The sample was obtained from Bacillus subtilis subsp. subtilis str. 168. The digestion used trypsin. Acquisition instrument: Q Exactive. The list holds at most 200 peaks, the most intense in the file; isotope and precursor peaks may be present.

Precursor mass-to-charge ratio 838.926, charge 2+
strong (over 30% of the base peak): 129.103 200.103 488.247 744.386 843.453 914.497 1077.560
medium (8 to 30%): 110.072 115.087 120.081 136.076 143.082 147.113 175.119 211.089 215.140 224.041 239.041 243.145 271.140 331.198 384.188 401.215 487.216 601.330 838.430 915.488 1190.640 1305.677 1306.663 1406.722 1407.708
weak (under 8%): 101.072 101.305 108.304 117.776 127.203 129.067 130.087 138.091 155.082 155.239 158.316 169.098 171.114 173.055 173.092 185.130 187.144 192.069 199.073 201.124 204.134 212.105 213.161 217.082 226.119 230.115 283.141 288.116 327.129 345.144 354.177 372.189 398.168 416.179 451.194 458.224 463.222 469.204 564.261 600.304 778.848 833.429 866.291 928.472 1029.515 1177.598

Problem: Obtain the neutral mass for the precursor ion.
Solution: 1675.837 Da, which is the difference m/z − 1.00728 multiplied by 2.

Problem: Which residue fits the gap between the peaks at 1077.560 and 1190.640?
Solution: The gap comes to 113.080. The residue that fits is leucine or isoleucine (L/I), residue mass 113.084.

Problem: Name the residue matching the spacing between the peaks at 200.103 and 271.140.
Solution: Subtraction gives 71.037, which matches the residue mass of alanine (A) (71.037).

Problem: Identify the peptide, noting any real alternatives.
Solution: AAGATDIYAVE(+14.02)LSPER, probability 90%

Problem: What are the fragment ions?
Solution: int(AG-CO) 101.072, a2 115.087, int(AG) 129.067, Y immonium 136.076, b2 143.082, int(AT-H2O) 155.082, int(AV) 171.114, int(AT) 173.092, y1 175.119, int(TD-H2O) 199.073, b3 200.103, int(LS) 201.124, int(GAT-H2O) 212.105, int(TD) 217.082, int(GAT) 230.115, a4 243.145, b4 271.140, int(GATD) 345.144, b5-H2O 354.177, b5 372.189, y3-NH3 384.188, y3 401.215, int(DIYA) 463.222, b6-H2O 469.204, b6 487.216, y4 488.247, b7 600.304, y5 601.330, y6 744.386, y7 843.453, y8 914.497, y9 1077.560, y10 1190.640, y11 1305.677, y12 1406.722

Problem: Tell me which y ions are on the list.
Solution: y1, y3, y4, y5, y6, y7, y8, y9, y10, y11 and y12.